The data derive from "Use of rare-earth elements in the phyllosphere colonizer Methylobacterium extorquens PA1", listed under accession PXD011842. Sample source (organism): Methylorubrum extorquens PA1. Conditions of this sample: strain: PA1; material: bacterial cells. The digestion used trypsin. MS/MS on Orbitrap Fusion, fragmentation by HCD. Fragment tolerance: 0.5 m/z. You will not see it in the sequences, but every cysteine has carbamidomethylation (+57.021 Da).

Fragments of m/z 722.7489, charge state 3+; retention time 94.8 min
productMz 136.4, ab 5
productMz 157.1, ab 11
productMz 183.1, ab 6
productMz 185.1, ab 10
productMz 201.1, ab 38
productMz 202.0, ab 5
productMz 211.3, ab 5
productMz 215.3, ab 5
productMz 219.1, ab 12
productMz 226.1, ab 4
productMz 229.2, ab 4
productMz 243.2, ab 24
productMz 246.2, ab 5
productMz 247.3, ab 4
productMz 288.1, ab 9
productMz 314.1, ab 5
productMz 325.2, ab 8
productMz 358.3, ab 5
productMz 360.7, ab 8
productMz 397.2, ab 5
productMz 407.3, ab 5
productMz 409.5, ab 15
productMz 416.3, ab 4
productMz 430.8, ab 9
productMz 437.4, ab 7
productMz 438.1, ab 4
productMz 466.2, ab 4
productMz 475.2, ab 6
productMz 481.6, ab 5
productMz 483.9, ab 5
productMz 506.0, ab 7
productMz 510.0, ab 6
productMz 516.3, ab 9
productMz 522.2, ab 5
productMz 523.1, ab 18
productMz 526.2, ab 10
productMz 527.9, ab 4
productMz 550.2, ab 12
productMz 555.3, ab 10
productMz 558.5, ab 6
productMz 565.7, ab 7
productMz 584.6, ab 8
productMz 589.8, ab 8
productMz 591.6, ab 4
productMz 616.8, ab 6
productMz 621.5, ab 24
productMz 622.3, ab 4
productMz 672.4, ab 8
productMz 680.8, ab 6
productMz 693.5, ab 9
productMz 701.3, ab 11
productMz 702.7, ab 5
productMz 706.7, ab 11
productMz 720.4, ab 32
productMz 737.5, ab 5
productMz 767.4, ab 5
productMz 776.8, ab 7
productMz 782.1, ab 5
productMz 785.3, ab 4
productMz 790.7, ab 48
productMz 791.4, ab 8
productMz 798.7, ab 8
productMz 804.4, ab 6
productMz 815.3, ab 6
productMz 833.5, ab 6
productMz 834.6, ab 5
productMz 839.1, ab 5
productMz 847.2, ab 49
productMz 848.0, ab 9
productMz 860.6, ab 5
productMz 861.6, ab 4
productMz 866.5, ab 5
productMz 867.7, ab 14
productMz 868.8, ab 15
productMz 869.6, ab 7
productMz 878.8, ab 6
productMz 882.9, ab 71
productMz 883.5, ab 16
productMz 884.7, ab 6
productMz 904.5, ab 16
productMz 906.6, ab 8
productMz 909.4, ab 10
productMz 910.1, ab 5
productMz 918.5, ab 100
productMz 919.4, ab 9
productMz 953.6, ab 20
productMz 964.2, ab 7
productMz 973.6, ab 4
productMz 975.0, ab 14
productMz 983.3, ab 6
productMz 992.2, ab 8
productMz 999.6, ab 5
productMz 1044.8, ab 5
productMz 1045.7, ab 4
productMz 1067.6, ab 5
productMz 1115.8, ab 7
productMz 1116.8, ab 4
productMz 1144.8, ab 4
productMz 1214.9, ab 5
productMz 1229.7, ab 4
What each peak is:
y2 +EA	219.1
b5	550.2
b6 +A	621.5
b7 +V	720.4
b7++	360.7
b8++ +P	409.5
b13++	706.7
b15++ +PA	790.7
b16++ +L	847.2
b17++ +A	882.9
b19++ +AL	975.0
y2-H2O	201.1
y3-H2O	314.1
b6 13C	622.3
Best candidate: HGELIAVPLPLRDPALAALEA
Confidence: confident
PTMs: none | Calculated monoisotopic mass: 2165.2208 Da | Precursor mass error: +1.9 ppm | Explained intensity: 33% | Bonds covered: 9 of 20 | Neutral mass: 2165.225 Da | Residues whose order the peaks leave open: H1-I5, L9-D13, P14-A15, A18-L19, E20-A21